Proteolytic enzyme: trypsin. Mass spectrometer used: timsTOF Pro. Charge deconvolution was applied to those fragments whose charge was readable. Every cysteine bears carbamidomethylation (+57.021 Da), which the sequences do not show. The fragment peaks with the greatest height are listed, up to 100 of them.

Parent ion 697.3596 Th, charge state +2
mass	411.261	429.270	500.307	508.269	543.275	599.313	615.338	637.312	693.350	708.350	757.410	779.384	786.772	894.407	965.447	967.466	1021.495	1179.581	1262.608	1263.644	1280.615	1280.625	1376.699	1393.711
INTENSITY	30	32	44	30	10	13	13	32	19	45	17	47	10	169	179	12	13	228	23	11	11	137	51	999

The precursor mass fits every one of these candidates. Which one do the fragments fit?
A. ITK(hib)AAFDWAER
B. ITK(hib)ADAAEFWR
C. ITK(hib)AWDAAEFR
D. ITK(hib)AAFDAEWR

Answer: B
Matches (b and y ions) = 6 for A, 12 for B, 6 for C and 6 for D.

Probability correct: 90%
Peak labels:
ion	m/z
y3	508.27
y4	637.31
y5	708.35
y6	779.38
y7	894.41
y8	965.45
y9	1179.58
y10	1280.63
b3	429.27
b4	500.31
b5	615.34
b7	757.41
y10-H2O	1262.61
b3-H2O	411.26
prec	1393.71